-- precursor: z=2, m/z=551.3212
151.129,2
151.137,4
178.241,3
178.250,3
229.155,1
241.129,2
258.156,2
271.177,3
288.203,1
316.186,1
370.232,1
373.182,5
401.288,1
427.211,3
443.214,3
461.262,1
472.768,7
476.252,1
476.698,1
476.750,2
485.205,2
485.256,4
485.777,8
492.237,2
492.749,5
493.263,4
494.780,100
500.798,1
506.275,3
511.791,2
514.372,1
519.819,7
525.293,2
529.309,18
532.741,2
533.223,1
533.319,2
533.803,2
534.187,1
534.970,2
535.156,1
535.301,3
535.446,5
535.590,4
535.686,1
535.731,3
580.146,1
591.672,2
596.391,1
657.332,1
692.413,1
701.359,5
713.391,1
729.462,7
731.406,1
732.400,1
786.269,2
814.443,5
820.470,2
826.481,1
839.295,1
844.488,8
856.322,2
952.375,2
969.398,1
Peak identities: 485.777 b8++, 844.488 y7, 729.462 y6, 814.443 b7, 701.359 b6, 373.182 b3, 271.177 y2-NH3, 241.129 b2-NH3, 258.156 b2, 514.372 y4, 401.288 y3, 500.798 y8++, 288.203 y2, 826.481 y7-H2O
Putative peptide: TRDNTLIRI
Confidence in the match: 99%
Precursor mass error: -2.1 ppm
Bonds covered: 7 of 8
Protein: Annexin A6 (ANXA6, P08133)
Taxon: Homo sapiens
Observed mass: 1100.628 Da

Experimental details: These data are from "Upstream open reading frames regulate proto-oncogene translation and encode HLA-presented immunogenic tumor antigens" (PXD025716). Origin (species): Homo sapiens. No digest: the peptides were measured without adding a protease. Ion dissociation was performed by CID.